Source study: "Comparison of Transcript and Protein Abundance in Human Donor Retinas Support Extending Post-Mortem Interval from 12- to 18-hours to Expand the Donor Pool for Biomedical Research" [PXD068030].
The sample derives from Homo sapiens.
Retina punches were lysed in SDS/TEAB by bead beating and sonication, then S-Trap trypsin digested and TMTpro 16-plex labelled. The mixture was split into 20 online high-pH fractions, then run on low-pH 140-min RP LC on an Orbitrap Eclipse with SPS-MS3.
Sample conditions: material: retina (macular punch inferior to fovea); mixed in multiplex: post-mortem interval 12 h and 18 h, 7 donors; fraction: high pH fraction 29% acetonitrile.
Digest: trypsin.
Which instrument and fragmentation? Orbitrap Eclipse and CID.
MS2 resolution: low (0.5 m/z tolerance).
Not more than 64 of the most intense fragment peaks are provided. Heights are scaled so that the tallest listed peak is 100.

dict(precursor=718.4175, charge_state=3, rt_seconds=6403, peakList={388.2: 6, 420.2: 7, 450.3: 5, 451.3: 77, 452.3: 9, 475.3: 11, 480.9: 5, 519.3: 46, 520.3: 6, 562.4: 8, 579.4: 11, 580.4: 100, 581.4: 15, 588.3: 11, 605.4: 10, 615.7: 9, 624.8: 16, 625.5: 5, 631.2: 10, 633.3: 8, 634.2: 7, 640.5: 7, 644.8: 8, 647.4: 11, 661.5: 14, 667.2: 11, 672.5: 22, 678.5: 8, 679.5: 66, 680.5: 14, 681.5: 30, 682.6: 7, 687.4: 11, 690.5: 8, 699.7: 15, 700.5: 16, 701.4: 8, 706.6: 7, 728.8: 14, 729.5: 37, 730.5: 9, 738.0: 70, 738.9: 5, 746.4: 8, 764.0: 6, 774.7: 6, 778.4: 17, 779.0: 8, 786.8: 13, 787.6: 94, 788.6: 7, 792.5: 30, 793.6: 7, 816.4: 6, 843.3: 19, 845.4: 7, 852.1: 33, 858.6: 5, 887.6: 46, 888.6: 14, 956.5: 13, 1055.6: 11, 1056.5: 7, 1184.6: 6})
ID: (+304.21)-DVPLGTPLC(+47.98)IIVEK(+304.21) - probable, 90%
PTMs: a TMTpro tag on the N-terminus, trioxidation on C9 and a TMTpro tag on K14
Formula: C84[13C]14H167N17[15N]4O29S
Precursor error: -0.2 ppm
Share of listed intensity explained: 66%
Bond coverage: 8 of 13
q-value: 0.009
Source protein: Dihydrolipoyllysine-residue acetyltransferase component of pyruvate dehydrogenase complex, mitochondrial (DLAT, P10515)
Location: 283-296
Measured neutral mass: 2152.231 Da
Residues whose order the peaks leave open: P3-L4, G5-T6, P7-I10
Ion assignments: b1 420.2 | y1 451.3 | y1 iso1 452.3 | b2 519.3 | b2 iso1 520.3 | y2-H2O 562.4 | y2 580.4 | y2 iso1 581.4 | a3 588.3 | y3-H2O 661.5 | b10-H2O 2+ 672.5 | y3 679.5 | y3 iso1 680.5 | b10 2+ 681.5 | b4 729.5 | b4 iso1 730.5 | b11 2+ 738.0 | b12 2+ 787.6 | y4 792.5 | y4 iso1 793.6 | b13 2+ 852.1 | y13-H2O 2+ 858.6 | b6 887.6